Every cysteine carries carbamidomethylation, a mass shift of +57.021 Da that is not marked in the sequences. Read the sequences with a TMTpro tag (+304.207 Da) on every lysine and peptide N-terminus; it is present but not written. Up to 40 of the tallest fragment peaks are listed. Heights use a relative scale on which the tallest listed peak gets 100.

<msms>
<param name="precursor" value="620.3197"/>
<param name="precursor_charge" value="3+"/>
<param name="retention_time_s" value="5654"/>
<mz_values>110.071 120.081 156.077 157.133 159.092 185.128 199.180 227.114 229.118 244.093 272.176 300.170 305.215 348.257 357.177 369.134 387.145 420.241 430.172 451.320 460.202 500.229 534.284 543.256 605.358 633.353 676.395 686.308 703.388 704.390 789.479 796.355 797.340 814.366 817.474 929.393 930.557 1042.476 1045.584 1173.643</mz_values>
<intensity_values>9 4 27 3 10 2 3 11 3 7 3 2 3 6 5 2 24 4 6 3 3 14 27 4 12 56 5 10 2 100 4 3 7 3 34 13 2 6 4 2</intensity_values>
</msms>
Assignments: y1 +H at 156.08, y2 +A at 227.11, y3 +C at 387.15, y4 +I at 500.23, y5 +W at 686.31, y6 +Q at 814.37, y7 +D at 929.39, y8 +I at 1042.48, b1 +D at 420.24, b3 +GG at 534.28, b4 +V at 633.35, b5 +A at 704.39, b6 +I at 817.47, b7 +I at 930.56, b8 +D at 1045.58, b9 +Q at 1173.64, y3-H2O at 369.13, y6-NH3 at 797.34, a4 at 605.36, a5 at 676.40, a6 at 789.48, internal-AI-CO at 157.13, internal-AI at 185.13, internal-ID at 229.12, internal-DQ at 244.09, internal-WI-CO at 272.18, internal-WI at 300.17, internal-IDQ at 357.18, internal-DQW at 430.17, internal-WIC at 460.20, internal-IDQW at 543.26, imm(H) at 110.07, imm(W) at 159.09, tag ion at 305.22
Match: DGGVAIIDQWICAH (0.99)
Formula: C76[13C]7H128N20[15N]2O24S
Precursor mass error: +0.2 ppm
From protein: GDP-fucose protein O-fucosyltransferase 2 (Pofut2, D3ZUN5)
Protein positions: 478-491
Taxon: Rattus norvegicus
Order not fixed by the main ion series: none

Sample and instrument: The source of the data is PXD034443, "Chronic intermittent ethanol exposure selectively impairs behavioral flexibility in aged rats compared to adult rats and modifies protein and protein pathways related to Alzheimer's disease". This one is from Rattus norvegicus. Conditions of this sample: material: hippocampus; time: aged (70 weeks old at start); tmt mix: ethanol gavage and water gavage rats; fraction: 1. Proteolysis was carried out with trypsin. The peptides were measured on Q Exactive HF.